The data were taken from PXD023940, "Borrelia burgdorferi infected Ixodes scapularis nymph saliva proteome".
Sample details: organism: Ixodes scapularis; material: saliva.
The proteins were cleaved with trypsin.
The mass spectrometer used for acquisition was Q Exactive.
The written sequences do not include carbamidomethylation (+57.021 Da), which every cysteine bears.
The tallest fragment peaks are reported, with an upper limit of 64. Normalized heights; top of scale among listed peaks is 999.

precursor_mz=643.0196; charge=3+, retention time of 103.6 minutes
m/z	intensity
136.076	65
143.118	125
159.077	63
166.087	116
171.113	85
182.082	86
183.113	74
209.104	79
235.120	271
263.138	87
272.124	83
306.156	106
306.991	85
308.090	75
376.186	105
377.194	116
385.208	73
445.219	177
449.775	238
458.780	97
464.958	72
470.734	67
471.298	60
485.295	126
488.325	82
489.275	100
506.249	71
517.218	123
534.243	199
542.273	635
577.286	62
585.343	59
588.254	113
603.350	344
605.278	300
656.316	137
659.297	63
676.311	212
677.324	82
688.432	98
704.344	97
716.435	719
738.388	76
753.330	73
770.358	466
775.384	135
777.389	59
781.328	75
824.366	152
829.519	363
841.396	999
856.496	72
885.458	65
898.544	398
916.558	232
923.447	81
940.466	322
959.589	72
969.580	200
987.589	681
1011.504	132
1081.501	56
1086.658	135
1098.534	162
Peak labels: 143.118 -> int AV-CO; 159.077 -> int SA; 166.087 -> y1; 171.113 -> int AV; 209.104 -> int HA; 235.120 -> int PH; 306.156 -> int PHA; 376.186 -> int FLD; 377.194 -> int PHAA; 445.219 -> y4; 449.775 -> b8-H2O++; 458.780 -> b8++; 470.734 -> y9++; 471.298 -> b4-NH3; 485.295 -> b9-H2O++; 488.325 -> b4; 489.275 -> int FLDL; 506.249 -> y10++; 542.273 -> y5; 585.343 -> b5-H2O; 603.350 -> b5; 656.316 -> y6; 716.435 -> b6; 753.330 -> y7-NH3; 770.358 -> y7; 824.366 -> y8-NH3; 829.519 -> b7; 841.396 -> y8; 898.544 -> b8-H2O; 916.558 -> b8; 940.466 -> y9; 959.589 -> a9; 969.580 -> b9-H2O; 987.589 -> b9; 1011.504 -> y10; 1081.501 -> y11-NH3; 1086.658 -> b10; 1098.534 -> y11
Likeliest peptide: KVFLDLLSAVANNPHAAF (99%)
Precursor error: +0.3 ppm; Matched intensity: 76%; Cleavages seen: 12 of 17; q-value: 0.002; From protein: Putative vitellogenin-2 (A0A4D5RGL4); Taxon: Ixodes scapularis; Specificity: one end was not made by the enzyme; Residues whose order the peaks leave open: K1-L4, H15-A17